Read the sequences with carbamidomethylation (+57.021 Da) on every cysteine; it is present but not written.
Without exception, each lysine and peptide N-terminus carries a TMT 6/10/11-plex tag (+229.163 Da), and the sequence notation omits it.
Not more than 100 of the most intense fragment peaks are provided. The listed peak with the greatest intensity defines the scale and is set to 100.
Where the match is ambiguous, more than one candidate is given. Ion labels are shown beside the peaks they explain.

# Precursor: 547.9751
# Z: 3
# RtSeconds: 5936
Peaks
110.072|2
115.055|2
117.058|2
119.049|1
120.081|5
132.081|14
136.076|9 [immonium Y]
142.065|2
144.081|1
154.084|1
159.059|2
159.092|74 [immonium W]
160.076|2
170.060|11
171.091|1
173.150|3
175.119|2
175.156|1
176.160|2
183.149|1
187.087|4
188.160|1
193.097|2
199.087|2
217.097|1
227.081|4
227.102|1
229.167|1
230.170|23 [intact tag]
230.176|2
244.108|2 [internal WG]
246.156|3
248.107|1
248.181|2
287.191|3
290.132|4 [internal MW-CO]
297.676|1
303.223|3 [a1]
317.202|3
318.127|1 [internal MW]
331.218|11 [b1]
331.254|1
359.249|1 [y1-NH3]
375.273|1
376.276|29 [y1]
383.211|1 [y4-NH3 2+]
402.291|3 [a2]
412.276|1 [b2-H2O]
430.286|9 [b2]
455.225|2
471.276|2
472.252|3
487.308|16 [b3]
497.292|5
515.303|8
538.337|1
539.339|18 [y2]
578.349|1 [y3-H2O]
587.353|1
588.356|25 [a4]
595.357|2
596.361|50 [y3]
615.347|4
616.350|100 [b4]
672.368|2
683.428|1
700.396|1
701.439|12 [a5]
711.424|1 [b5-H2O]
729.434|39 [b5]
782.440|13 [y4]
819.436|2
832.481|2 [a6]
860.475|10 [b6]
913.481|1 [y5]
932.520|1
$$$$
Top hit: TVGEIMWGYK [99%]
Modifications: only the fixed ones
Elemental formula: C71[13C]8H122N14[15N]2O19S
Theoretical neutral mass: 1640.9002 Da
Mass error: +2.0 ppm
Intensity explained: 79%
Bond coverage: 9 of 9
Protein: Scavenger receptor class B member 1 (SCARB1, Q8WTV0)
Observed mass: 1640.903 Da
Residues the ladder does not order: none

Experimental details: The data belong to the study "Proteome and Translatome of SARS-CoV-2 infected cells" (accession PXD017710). Organism: Homo sapiens. Proteins were digested with trypsin. Instrument and fragmentation method: Q Exactive HF, HCD.